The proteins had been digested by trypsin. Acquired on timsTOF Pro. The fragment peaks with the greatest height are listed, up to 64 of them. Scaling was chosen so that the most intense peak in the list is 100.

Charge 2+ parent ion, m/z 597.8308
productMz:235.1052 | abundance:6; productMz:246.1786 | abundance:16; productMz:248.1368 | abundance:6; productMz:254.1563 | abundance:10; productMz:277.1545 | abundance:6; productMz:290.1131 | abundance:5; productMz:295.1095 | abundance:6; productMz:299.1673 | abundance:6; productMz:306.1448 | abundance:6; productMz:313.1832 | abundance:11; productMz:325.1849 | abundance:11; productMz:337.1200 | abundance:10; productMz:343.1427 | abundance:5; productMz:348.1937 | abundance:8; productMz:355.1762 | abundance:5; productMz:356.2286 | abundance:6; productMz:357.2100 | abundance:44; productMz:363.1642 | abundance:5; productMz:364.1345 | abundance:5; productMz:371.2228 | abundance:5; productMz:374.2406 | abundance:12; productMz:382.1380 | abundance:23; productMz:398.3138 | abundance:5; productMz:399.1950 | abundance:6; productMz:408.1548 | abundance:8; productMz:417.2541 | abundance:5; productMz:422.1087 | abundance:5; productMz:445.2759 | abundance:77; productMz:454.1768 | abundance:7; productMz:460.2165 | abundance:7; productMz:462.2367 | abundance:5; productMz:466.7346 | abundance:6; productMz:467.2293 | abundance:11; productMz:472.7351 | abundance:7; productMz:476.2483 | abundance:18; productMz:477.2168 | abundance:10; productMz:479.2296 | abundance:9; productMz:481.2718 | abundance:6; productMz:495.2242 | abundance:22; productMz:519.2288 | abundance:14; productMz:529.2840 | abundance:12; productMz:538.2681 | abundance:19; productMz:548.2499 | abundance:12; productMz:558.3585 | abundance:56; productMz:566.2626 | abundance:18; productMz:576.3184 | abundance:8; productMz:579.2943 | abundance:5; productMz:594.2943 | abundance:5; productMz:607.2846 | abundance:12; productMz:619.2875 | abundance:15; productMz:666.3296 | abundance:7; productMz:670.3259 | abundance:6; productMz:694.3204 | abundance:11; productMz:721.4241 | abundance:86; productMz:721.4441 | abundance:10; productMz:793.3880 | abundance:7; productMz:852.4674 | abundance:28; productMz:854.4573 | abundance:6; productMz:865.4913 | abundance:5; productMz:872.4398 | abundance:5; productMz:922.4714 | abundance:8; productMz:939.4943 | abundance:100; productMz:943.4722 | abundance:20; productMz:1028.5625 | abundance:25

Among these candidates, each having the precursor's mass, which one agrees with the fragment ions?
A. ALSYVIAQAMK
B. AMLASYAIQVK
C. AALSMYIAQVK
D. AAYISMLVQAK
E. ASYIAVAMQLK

C

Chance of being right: 99%
Peak labels:
m/z 246.1786: y2
m/z 374.2406: y3
m/z 445.2759: y4
m/z 558.3585: y5
m/z 721.4241: y6
m/z 852.4674: y7
m/z 939.4943: y8
m/z 356.2286: y3-H2O
m/z 357.2100: y3-NH3
m/z 922.4714: y8-NH3
m/z 325.1849: b4-H2O
m/z 619.2875: b6-H2O
m/z 277.1545: int YI
m/z 295.1095: int MY
m/z 348.1937: int YIA
m/z 476.2483: int YIAQ
m/z 479.2296: int MYIA
m/z 495.2242: int LSMY